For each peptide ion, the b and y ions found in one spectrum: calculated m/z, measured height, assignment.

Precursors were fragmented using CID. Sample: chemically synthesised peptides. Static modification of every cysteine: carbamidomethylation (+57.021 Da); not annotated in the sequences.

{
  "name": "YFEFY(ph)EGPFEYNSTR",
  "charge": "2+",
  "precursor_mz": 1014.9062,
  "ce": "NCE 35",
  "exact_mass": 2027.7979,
  "mz_values": [311.139, 363.199, 440.182, 477.242, 535.749, 587.250, 600.270, 640.305, 721.785, 769.348, 795.319, 830.280, 859.840, 916.416, 933.375, 959.322, 1070.490, 1113.396, 1199.533, 1260.465, 1389.508, 1442.562, 1552.571, 1589.631, 1666.614, 1718.673, 1753.646, 1854.693],
  "intensity_values": [30, 100, 70, 120, 20, 60, 10, 559, 30, 280, 170, 240, 240, 100, 120, 480, 999, 40, 559, 160, 310, 390, 130, 220, 50, 20, 30, 30],
  "assignment": ["b2", "y3", "b3", "y4", "y9²⁺", "b4", "y10²⁺", "y5", "y11²⁺", "y6", "y12²⁺", "b5", "y13²⁺", "y7", "y14²⁺", "b6", "y9", "b8", "y10", "b9", "b10", "y11", "b11", "y12", "b12", "y13", "b13", "b14"]
}

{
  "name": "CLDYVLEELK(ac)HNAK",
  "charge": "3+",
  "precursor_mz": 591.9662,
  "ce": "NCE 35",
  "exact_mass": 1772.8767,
  "mz_values": [274.122, 332.193, 376.724, 389.149, 441.246, 469.252, 505.767, 552.212, 562.309, 611.843, 639.357, 651.281, 693.375, 750.888, 752.441, 764.365, 807.430, 814.393, 881.484, 893.407, 1010.527],
  "intensity_values": [40, 20, 20, 40, 20, 40, 30, 20, 110, 100, 30, 20, 170, 999, 80, 20, 100, 30, 30, 10, 10],
  "assignment": ["b2", "y3", "y6²⁺", "b3", "y7²⁺", "y4", "y8²⁺", "b4", "y9²⁺", "y10²⁺", "y5", "b5", "y11²⁺", "y12²⁺", "y6", "b6", "y13²⁺", "b13²⁺", "y7", "b7", "y8"]
}

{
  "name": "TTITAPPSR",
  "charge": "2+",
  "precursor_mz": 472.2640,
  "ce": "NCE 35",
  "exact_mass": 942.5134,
  "mz_values": [175.119, 203.103, 316.187, 359.204, 371.216, 417.234, 456.257, 488.271, 527.294, 628.341, 741.425],
  "intensity_values": [30, 80, 40, 20, 220, 120, 999, 240, 220, 380, 200],
  "assignment": ["y1", "b2", "b3", "y3", "y7²⁺", "b4", "y4", "b5", "y5", "y6", "y7"]
}

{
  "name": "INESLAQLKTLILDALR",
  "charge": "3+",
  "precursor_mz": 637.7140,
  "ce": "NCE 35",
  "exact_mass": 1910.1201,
  "mz_values": [228.134, 357.177, 444.209, 521.835, 557.293, 578.377, 642.406, 677.924, 734.466, 777.983, 842.504, 899.525],
  "intensity_values": [40, 30, 10, 20, 20, 10, 20, 500, 130, 220, 999, 440],
  "assignment": ["b2", "b3", "b4", "y9²⁺", "b5", "y10²⁺", "y11²⁺", "y12²⁺", "y13²⁺", "y14²⁺", "y15²⁺", "y16²⁺"]
}

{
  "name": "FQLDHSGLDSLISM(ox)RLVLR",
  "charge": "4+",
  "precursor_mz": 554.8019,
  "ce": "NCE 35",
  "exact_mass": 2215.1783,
  "mz_values": [276.134, 321.156, 372.902, 445.766, 449.725, 502.308, 507.238, 525.968, 558.850, 571.654, 572.951, 602.366, 607.296, 610.645, 647.691, 659.879, 663.838, 690.377, 716.421, 744.932, 788.448, 898.442],
  "intensity_values": [90, 10, 10, 60, 10, 240, 40, 20, 10, 40, 30, 130, 20, 90, 999, 70, 30, 80, 20, 40, 50, 10],
  "assignment": ["b2", "b5²⁺", "y9³⁺", "y7²⁺", "b8²⁺", "y8²⁺", "b9²⁺", "y14³⁺", "y9²⁺", "y15³⁺", "b15³⁺", "y10²⁺", "b11²⁺", "b16³⁺", "y17³⁺", "y11²⁺", "b12²⁺", "y18³⁺", "y12²⁺", "y13²⁺", "y14²⁺", "b8"]
}

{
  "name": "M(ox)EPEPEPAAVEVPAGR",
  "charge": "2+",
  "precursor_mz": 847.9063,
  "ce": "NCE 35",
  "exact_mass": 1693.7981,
  "mz_values": [277.085, 400.230, 483.772, 499.299, 503.181, 596.820, 628.341, 709.867, 727.410, 729.276, 798.447, 897.366, 966.537, 968.403, 1067.471, 1192.632, 1196.514, 1295.582, 1418.727],
  "intensity_values": [30, 270, 40, 80, 90, 230, 110, 999, 110, 100, 50, 20, 290, 70, 70, 390, 50, 240, 100],
  "assignment": ["b2", "y4", "y10²⁺", "y5", "b4", "y12²⁺", "y6", "y14²⁺", "y7", "b6", "y8", "b8", "y10", "b9", "b10", "y12", "b11", "b12", "y14"]
}

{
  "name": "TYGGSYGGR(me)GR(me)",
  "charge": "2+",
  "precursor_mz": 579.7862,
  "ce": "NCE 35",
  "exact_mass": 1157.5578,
  "mz_values": [189.135, 246.156, 265.118, 322.140, 347.193, 379.161, 390.709, 416.273, 419.220, 447.731, 457.212, 466.193, 473.294, 485.723, 529.262, 530.316, 629.257, 686.278, 693.379, 780.411, 837.433, 894.454, 913.416, 970.438],
  "intensity_values": [111, 236, 361, 139, 208, 97, 194, 250, 513, 999, 194, 125, 97, 42, 541, 347, 55, 14, 97, 28, 55, 250, 166, 250],
  "assignment": ["y1", "y2", "b2", "b3", "y6²⁺", "b4", "y7²⁺", "y3", "y8²⁺", "y9²⁺", "b9²⁺", "b5", "y4", "b10²⁺", "y10²⁺", "y5", "b6", "b7", "y6", "y7", "y8", "y9", "b9", "b10"]
}

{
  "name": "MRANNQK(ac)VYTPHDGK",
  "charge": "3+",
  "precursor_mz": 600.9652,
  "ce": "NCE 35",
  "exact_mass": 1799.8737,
  "mz_values": [204.134, 228.614, 237.118, 277.140, 288.149, 294.140, 319.161, 327.664, 358.169, 359.186, 409.196, 443.222, 456.220, 458.730, 473.229, 492.756, 543.783, 553.273, 574.287, 587.272, 607.812, 624.811, 654.321, 664.833, 673.338, 715.330, 721.855, 741.867, 757.373, 799.381, 817.384, 827.891, 835.424, 885.436, 916.452, 984.504, 1086.558, 1147.568, 1248.615],
  "intensity_values": [90, 20, 30, 40, 50, 20, 70, 60, 30, 30, 110, 799, 100, 80, 80, 330, 110, 509, 230, 110, 20, 150, 330, 40, 20, 190, 40, 180, 100, 639, 999, 100, 40, 190, 509, 170, 50, 20, 20],
  "assignment": ["y2", "y4²⁺", "b4²⁺", "y5²⁺", "b2", "b5²⁺", "y3", "y6²⁺", "b6²⁺", "b3", "y7²⁺", "b7²⁺", "y4", "y8²⁺", "b4", "b8²⁺", "y9²⁺", "y5", "b9²⁺", "b5", "y10²⁺", "b10²⁺", "y6", "y11²⁺", "b11²⁺", "b6", "y12²⁺", "b12²⁺", "y13²⁺", "b13²⁺", "y7", "b14²⁺", "y14²⁺", "b7", "y8", "b8", "y9", "b9", "b10"]
}

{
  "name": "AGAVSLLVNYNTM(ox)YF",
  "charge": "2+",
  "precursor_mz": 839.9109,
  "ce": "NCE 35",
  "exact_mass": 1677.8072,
  "mz_values": [299.171, 329.150, 386.203, 476.185, 499.287, 577.233, 612.372, 691.276, 711.440, 825.483, 854.339, 968.382, 988.546, 1067.450, 1102.589, 1180.534, 1203.637, 1293.618, 1350.672, 1380.650, 1513.736],
  "intensity_values": [30, 100, 20, 40, 60, 50, 240, 170, 699, 100, 100, 999, 170, 270, 70, 120, 50, 40, 220, 90, 10],
  "assignment": ["b4", "y2", "b5", "y3", "b6", "y4", "b7", "y5", "b8", "b9", "y6", "y7", "b10", "y8", "b11", "y9", "b12", "y10", "b13", "y11", "b14"]
}

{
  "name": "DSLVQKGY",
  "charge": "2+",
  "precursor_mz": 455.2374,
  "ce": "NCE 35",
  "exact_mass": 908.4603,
  "mz_values": [182.081, 203.066, 239.103, 297.666, 316.150, 354.208, 364.701, 367.198, 397.724, 415.219, 495.256, 543.277, 594.325, 671.372, 707.409, 728.394],
  "intensity_values": [260, 200, 110, 20, 490, 280, 90, 190, 130, 440, 999, 110, 739, 80, 470, 330],
  "assignment": ["y1", "b2", "y2", "y5²⁺", "b3", "y6²⁺", "b7²⁺", "y3", "y7²⁺", "b4", "y4", "b5", "y5", "b6", "y6", "b7"]
}

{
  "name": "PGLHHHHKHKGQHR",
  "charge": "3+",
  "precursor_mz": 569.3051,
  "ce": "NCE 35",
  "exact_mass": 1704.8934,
  "mz_values": [268.166, 313.180, 381.710, 405.224, 408.704, 445.757, 472.752, 497.258, 514.286, 541.281, 542.283, 582.816, 605.329, 625.353, 633.839, 651.345, 679.342, 697.869, 719.875, 762.412, 766.398, 776.417, 804.928, 816.401, 890.507, 944.496, 1027.566],
  "intensity_values": [53, 35, 438, 263, 105, 175, 824, 789, 350, 140, 701, 526, 701, 473, 35, 368, 350, 123, 228, 614, 999, 70, 105, 193, 140, 193, 140],
  "assignment": ["b3", "y5²⁺", "y6²⁺", "b4", "b7²⁺", "y7²⁺", "b8²⁺", "y4", "y8²⁺", "b9²⁺", "b5", "y9²⁺", "b10²⁺", "y5", "b11²⁺", "y10²⁺", "b6", "b12²⁺", "y11²⁺", "y6", "b13²⁺", "y12²⁺", "y13²⁺", "b7", "y7", "b8", "y8"]
}